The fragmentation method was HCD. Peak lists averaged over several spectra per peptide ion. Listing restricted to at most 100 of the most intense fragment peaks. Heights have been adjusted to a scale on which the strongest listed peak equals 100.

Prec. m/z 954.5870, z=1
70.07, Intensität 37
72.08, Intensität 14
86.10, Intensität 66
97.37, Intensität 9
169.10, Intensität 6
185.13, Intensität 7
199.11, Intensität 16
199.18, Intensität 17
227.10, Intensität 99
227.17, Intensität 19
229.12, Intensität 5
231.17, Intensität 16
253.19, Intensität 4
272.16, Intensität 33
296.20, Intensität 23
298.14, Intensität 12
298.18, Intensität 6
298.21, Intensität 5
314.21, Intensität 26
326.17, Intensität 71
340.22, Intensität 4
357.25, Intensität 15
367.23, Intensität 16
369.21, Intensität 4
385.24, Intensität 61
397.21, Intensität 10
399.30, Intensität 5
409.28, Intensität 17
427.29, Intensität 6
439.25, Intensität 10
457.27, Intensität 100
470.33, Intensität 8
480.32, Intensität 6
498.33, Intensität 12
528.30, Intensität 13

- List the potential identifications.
  IISLAPEVL, 99%

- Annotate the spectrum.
  y2 at 231.17, y4 at 457.27, y5 at 528.30, b2 at 227.17, b3 at 314.21, b4 at 427.29, b5 at 498.33, y4-18 at 439.25, b4-18 at 409.28, b5-18 at 480.32, a2 at 199.18, a4 at 399.30, a5 at 470.33, AP internal at 169.10, LA internal at 185.13, PE-28 internal at 199.11, PE internal at 227.10, EV internal at 229.12, SLA internal at 272.16, APE internal at 298.14, PEV internal at 326.17, SLAP internal at 369.21, ISLA internal at 385.24, APEV internal at 397.21, P immonium at 70.07, V immonium at 72.08, L/I immonium at 86.10

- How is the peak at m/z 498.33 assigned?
  m/z 498.33 is labelled b5, which refers to the first 5 residues (IISLA), charge 1+.

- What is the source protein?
  Large ribosomal subunit protein uL14 (rplN, P0ADY3), residues 115 to 123.

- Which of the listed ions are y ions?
  y2, y4 and y5.